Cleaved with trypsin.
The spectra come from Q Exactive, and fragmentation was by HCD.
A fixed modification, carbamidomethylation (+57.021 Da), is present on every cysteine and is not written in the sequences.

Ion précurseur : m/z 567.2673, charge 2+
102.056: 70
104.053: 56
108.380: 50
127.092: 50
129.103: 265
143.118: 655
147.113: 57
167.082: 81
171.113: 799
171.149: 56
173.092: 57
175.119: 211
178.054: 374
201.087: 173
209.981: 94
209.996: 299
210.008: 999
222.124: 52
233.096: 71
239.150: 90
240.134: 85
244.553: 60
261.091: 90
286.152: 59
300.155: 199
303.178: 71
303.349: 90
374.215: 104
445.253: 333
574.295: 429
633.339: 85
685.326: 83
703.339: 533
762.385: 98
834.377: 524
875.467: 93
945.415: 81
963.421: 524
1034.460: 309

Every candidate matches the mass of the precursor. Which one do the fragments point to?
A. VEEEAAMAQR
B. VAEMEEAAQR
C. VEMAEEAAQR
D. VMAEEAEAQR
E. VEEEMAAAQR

Which one? B, VAEMEEAAQR. Match counts for b and y ions: 4 for A, 11 for B, 7 for C, 6 for D and 5 for E.

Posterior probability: 0.99
Explained peaks:
- 175.12: y1
- 303.18: y2
- 374.22: y3
- 445.25: y4
- 574.30: y5
- 703.34: y6
- 834.38: y7
- 963.42: y8
- 1034.46: y9
- 171.11: b2
- 300.16: b3
- 286.15: y2-NH3
- 685.33: y6-H2O
- 945.42: y8-H2O
- 143.12: a2
- 173.09: internal AE-CO
- 201.09: internal AE
- 233.10: internal EM-CO
- 261.09: internal EM
- 102.06: immonium E
- 104.05: immonium M